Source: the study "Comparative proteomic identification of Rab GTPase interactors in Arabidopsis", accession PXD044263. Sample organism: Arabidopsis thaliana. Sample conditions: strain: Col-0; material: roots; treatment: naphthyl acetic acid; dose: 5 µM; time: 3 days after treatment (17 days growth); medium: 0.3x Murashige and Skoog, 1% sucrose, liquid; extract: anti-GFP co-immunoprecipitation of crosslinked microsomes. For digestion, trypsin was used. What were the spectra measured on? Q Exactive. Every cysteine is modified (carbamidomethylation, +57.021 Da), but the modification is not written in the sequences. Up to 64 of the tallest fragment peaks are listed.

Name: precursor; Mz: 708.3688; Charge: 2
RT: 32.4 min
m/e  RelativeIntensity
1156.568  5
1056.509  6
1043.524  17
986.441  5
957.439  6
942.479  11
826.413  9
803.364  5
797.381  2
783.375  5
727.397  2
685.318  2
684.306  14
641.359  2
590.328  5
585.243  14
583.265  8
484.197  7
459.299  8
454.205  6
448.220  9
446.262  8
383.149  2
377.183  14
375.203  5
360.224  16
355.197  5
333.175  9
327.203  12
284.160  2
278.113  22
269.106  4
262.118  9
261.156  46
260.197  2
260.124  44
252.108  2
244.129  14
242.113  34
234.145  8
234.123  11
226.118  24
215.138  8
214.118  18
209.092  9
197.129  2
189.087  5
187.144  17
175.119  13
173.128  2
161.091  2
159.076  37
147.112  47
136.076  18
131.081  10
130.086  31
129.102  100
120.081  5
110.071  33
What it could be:
1) TGTLTTNHMVVNK [secure, 99%]
Modified residues: none; Elemental formula: C59H102N18O20S; Explained intensity: 68%; Bonds covered: 10 of 12; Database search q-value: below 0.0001; Order not fixed by the main ion series: T1-G2, T6-N7
Labelled peaks:
- 110.071: imm(H)
- 129.102: y1-H2O
- 130.086: y1-NH3
- 131.081: a2
- 147.112: y1
- 159.076: b2
- 187.144: internal TL-CO
- 197.129: internal TL-H2O
- 214.118: internal VN
- 215.138: internal TL
- 242.113: b3-H2O
- 244.129: y2-NH3
- 252.108: internal NH
- 260.124: b3
- 261.156: y2
- 269.106: internal HM
- 355.197: b4-H2O
- 360.224: y3
- 383.149: internal NHM
- 454.205: internal TTNH
- 459.299: y4
- 484.197: internal TNHM
- 590.328: y5
- 727.397: y6
- 826.413: b8
- 942.479: y8
- 957.439: b9
- 1043.524: y9
- 1056.509: b10